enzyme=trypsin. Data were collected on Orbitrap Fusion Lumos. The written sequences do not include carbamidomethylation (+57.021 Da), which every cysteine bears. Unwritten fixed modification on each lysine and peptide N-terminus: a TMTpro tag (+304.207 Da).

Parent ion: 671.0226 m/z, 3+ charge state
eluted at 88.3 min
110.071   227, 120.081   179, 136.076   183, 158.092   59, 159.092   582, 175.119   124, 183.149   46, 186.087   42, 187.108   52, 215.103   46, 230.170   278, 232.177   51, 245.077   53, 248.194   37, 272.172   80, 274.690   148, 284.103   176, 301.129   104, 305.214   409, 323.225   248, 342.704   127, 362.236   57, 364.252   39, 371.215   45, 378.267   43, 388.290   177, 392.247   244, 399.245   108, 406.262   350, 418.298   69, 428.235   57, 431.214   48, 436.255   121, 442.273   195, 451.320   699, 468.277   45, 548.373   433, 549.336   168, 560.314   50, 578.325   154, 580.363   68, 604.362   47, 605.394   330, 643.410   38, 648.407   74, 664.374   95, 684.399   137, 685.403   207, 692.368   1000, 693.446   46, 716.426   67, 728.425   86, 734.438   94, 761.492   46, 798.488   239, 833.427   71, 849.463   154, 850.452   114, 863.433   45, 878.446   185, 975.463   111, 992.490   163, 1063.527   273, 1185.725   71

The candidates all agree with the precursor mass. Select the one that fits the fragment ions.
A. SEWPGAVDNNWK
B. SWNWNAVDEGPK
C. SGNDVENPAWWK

Answer: B (SWNWNAVDEGPK). Matched b and y ions by option: 2 for A, 12 for B and 2 for C.

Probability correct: 0.99
Fragment ions:
b3: 692.368
y1: 451.320
Imm-W: 159.092
y2: 548.373
whole tag: 305.214
y3: 605.394
b6: 1063.527
b1: 392.247
b4: 878.446
b5: 992.490
b2: 578.325
y5: 849.463
y2(2+): 274.690
a4: 850.452
b5-17: 975.463
int(WN): 301.129
a3: 664.374
y4: 734.438
y4-18: 716.426
int(NA-28): 158.092
int(DE): 245.077
int(VD-28): 187.108
b2-18: 560.314
int(VD): 215.103
int(NA): 186.087
a1: 364.252